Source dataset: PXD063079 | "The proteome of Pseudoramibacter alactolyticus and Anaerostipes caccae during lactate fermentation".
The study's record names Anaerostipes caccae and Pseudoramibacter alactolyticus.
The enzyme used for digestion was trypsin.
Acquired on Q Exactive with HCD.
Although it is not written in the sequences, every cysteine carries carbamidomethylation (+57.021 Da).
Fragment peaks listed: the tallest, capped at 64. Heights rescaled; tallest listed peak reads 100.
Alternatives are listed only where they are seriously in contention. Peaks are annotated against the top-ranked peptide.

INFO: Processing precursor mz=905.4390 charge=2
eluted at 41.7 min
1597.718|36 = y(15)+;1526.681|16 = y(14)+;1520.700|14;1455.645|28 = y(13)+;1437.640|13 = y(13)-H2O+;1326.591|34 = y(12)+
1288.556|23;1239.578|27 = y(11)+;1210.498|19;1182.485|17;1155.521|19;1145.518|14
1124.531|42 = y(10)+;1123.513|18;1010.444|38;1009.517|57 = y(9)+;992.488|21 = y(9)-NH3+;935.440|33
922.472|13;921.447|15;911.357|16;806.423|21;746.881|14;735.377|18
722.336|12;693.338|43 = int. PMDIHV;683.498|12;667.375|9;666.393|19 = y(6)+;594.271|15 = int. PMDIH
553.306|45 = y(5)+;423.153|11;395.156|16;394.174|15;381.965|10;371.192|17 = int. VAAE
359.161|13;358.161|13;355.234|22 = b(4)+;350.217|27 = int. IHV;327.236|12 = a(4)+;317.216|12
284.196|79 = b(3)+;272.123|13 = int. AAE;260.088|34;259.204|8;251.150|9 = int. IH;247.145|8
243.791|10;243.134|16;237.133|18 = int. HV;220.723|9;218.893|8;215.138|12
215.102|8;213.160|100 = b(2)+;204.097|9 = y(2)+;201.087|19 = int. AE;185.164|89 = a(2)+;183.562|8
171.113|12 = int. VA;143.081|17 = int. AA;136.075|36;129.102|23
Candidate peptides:
1. IVAAESDDPMDIHVINA [99%]
Modifications: none
Chemical formula: C77H124N20O28S
Calculated mass: 1808.8615 Da
Error: +1.1 ppm
Bonds covered: 10 of 16
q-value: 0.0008
Organism: Pseudoramibacter alactolyticus